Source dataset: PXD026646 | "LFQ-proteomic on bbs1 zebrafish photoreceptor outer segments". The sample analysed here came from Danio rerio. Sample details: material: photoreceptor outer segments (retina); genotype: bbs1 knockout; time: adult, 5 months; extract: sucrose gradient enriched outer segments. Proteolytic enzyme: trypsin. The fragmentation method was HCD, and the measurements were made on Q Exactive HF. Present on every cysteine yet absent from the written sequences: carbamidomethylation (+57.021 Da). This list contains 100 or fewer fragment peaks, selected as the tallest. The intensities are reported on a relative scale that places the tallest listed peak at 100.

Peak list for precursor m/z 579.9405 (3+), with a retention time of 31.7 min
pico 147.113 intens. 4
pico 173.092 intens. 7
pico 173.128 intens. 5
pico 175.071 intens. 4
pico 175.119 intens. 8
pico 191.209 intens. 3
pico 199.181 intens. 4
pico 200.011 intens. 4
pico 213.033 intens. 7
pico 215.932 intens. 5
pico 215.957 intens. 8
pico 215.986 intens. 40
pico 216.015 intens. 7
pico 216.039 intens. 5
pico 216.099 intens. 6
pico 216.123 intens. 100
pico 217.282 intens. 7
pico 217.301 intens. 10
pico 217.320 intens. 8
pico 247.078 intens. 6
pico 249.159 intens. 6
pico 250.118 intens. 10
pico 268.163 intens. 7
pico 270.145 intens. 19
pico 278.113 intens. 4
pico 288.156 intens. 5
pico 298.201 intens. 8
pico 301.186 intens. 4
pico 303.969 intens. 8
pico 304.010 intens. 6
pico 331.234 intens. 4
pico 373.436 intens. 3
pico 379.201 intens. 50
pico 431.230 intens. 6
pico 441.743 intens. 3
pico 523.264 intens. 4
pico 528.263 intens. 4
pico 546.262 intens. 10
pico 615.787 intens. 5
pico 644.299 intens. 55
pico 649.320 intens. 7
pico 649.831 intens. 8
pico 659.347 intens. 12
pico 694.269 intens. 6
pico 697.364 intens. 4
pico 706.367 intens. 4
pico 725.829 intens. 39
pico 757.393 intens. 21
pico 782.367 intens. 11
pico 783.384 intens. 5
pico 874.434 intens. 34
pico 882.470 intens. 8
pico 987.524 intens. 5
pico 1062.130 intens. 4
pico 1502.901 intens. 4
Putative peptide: SSLYGGATEDPEEARR (0.90)
Calculated monoisotopic mass: 1736.7966 Da
Precursor error: +1.8 ppm
Matched intensity: 34%
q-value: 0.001
Source protein: Uncharacterized protein misp3 (misp3, A0A8M1QUZ6)
Taxon: Danio rerio
Residues the ladder does not order: G6-D10, P11-R15
Assigned peaks: b2 (175.07), y1 (175.12), b3-H2O (270.15), internal-YGG (278.11), b3 (288.16), y6 2+ (379.20), y11 2+ (615.79), y12 2+ (644.30), y13 2+ (725.83), y6 (757.39), y14 2+ (782.37)